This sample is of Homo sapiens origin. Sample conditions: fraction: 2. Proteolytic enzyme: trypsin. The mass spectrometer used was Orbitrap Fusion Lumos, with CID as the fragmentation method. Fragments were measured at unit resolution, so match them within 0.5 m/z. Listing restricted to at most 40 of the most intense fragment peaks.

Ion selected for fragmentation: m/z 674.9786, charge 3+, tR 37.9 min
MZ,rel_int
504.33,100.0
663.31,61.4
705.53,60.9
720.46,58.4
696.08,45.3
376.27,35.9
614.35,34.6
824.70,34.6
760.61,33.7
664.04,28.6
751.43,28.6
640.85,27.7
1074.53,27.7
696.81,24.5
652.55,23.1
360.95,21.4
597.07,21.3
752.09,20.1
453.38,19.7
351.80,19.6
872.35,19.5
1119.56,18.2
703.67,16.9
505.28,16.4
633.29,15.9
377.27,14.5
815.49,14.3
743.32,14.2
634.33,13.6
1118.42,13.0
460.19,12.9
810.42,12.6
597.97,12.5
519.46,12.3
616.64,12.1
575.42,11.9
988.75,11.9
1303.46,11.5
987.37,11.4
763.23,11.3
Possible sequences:
1. NSGQNLEEDMGQSEQK(+229.16) | 99%
Modifications: a TMT 6/10/11-plex tag on K16
Elemental formula: C77[13C]4H132N23[15N]O34S
Theoretical neutral mass: 2021.9163 Da
Explained intensity: 66%
Bond coverage: 9 of 15
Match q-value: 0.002
Protein match: GrpE protein homolog 1, mitochondrial (GRPEL1, Q9HAV7)
Position in protein: 35-50
Organism: Homo sapiens
Precursor neutral mass: 2021.914 Da
Order not shown by the fragments: N1-L6, G11-Q12
Labelled peaks: 360.95 [y4^2+], 376.27 [y1], 453.38 [y6^2+], 504.33 [y2], 505.28 [y2 isotope], 614.35 [b6], 633.29 [y3], 640.85 [y9^2+], 652.55 [b12^2+], 696.08 [b13^2+], 696.81 [y10-NH3^2+ or y10-H2O^2+], 705.53 [y10^2+], 720.46 [y4], 743.32 [b7], 751.43 [b14-H2O^2+], 760.61 [b14^2+], 815.49 [b15-H2O^2+], 824.70 [b15^2+], 872.35 [b8], 987.37 [b9], 1118.42 [b10], 1303.46 [b12]